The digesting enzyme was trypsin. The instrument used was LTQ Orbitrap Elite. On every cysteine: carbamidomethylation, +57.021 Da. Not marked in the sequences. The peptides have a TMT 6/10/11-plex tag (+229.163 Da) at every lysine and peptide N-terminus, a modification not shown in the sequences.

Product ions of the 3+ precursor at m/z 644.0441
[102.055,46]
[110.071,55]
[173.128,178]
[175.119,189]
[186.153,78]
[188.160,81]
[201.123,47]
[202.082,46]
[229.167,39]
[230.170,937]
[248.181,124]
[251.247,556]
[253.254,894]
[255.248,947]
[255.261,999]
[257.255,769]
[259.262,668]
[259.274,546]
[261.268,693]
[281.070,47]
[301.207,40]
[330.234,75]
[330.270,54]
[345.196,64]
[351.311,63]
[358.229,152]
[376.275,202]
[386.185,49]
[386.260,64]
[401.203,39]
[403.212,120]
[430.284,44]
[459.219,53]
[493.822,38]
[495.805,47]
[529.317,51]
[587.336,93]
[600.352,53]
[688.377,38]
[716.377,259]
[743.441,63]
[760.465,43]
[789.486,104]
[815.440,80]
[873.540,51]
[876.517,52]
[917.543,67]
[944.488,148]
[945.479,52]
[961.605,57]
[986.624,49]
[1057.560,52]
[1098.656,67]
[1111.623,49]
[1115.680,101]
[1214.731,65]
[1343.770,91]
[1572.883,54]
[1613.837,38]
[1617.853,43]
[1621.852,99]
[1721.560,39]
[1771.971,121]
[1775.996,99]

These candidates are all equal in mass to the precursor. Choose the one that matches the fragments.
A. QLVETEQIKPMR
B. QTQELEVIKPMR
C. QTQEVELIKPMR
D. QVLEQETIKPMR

C - QTQEVELIKPMR. Matched ions (b and y): 7 for A, 11 for B, 16 for C and 7 for D.

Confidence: almost certain, 99%
Fragment ions:
175.119 → y1
403.212 → y3
760.465 → y4
873.540 → y5
986.624 → y6
493.822 → y6²⁺
1115.680 → y7
1214.731 → y8
1343.770 → y9
1572.883 → y11
358.229 → b1
587.336 → b3
716.377 → b4
815.440 → b5
944.488 → b6
1057.560 → b7
386.185 → y3-NH3
743.441 → y4-NH3
1098.656 → y7-NH3
330.234 → a1
688.377 → a4
102.055 → immonium E
230.170 → tag ion